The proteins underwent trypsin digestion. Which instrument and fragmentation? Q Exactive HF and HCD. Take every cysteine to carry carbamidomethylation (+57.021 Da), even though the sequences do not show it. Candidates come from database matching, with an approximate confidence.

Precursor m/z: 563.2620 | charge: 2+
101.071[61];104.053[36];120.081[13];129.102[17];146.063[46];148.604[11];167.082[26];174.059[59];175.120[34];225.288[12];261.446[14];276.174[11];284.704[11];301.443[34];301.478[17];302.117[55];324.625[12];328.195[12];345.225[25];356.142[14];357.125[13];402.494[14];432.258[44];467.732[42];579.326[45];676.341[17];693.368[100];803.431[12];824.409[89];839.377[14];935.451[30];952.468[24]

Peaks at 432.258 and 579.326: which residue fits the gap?
It works out to 147.068, which fits phenylalanine (F) (residue mass 147.068).

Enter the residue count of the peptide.
Peptide length = 9 residues.

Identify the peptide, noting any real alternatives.
(+42.01)-MQMNFSGLR
Match probability: 0.99

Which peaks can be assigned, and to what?
Q immonium	101.071
M immonium	104.053
F immonium	120.081
a1	146.063
b1	174.059
y1	175.120
b2	302.117
y3-NH3	328.195
y3	345.225
y4	432.258
y8-H2O 2+	467.732
y5	579.326
y6-NH3	676.341
y6	693.368
y7	824.409
y8	952.468

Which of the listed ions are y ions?
y1, y3, y4, y5, y6, y7 and y8.

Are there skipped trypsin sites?
No.

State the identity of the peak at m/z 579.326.
The ion at m/z 579.326 is y5, corresponding to the last 5 residues (FSGLR), charge 1+.

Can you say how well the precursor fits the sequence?
Calc. m/z 563.2626, error -1.1 ppm.